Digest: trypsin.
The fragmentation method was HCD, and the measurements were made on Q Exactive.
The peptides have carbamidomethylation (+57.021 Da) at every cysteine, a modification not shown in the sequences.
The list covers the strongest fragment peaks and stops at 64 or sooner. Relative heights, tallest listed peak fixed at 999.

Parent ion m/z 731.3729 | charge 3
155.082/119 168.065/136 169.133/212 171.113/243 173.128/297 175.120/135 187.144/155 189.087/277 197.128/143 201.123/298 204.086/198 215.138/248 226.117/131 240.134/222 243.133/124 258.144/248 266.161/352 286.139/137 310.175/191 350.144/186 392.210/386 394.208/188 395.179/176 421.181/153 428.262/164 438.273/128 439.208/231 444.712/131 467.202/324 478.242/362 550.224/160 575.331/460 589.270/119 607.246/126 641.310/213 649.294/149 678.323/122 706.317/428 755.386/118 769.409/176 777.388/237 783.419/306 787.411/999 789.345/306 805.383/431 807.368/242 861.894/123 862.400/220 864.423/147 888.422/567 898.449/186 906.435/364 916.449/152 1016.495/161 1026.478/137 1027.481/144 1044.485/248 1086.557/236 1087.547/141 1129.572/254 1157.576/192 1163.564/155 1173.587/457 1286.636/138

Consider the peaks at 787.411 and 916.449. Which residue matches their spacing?
The distance between the peaks is 129.038, which fits the residue mass of glutamate (E), 129.043.

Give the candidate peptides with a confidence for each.
VPGHEEGVTISGLEPDHKYK
ID confidence: high, 99%

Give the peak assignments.
| m/z | ion |
|---|---|
| 310.175 | y2 |
| 438.273 | y3 |
| 575.331 | y4 |
| 787.411 | y6 |
| 394.208 | y6²⁺ |
| 916.449 | y7 |
| 1086.557 | y9 |
| 1173.587 | y10 |
| 197.128 | b2 |
| 649.294 | b6 |
| 706.317 | b7 |
| 805.383 | b8 |
| 906.435 | b9 |
| 1163.564 | b12 |
| 769.409 | y6-H2O |
| 898.449 | y7-H2O |
| 888.422 | b9-H2O |
| 444.712 | b9-H2O²⁺ |
| 169.133 | a2 |
| 678.323 | a7 |
| 777.388 | a8 |
| 240.134 | internal GVT-H2O |
| 258.144 | internal GVT |
| 286.139 | internal EGV |
| 350.144 | internal PDH |
| 421.181 | internal PGHE |
| 478.242 | internal PDHK |
| 550.224 | internal PGHEE |
| 607.246 | internal PGHEEG |

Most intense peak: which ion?
m/z 787.411 is y6: the last 6 residues (PDHKYK), charge 1+.